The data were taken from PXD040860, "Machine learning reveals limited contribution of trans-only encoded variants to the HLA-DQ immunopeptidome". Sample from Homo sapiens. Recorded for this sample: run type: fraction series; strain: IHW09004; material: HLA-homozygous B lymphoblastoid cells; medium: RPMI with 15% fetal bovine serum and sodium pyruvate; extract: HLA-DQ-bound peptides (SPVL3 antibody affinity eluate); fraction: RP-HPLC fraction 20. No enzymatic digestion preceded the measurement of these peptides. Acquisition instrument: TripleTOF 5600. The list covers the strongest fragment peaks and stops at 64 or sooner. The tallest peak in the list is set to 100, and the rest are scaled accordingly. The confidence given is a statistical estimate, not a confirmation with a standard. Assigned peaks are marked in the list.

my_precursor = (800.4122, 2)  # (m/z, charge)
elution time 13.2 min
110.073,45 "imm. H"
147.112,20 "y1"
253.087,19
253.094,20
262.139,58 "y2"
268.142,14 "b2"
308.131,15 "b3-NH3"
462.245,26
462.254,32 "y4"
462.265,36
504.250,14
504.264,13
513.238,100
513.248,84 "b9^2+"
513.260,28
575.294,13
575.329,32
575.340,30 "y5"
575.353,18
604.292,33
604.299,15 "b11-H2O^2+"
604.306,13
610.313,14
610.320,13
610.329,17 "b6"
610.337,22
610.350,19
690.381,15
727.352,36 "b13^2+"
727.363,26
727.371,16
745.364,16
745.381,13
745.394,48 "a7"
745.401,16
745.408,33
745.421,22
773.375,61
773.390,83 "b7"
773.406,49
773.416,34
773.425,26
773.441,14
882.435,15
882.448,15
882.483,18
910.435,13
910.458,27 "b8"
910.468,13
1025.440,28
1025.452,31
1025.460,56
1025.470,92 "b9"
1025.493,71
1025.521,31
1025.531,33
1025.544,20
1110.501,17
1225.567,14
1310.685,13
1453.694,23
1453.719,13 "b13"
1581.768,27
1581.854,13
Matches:
#1 [-17.0265]-QRGLTAYHDISLDK, probability 0.99
Calculated mass: 1598.8053 Da | Precursor mass error: +2.9 ppm | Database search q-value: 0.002 | Protein's organism: Homo sapiens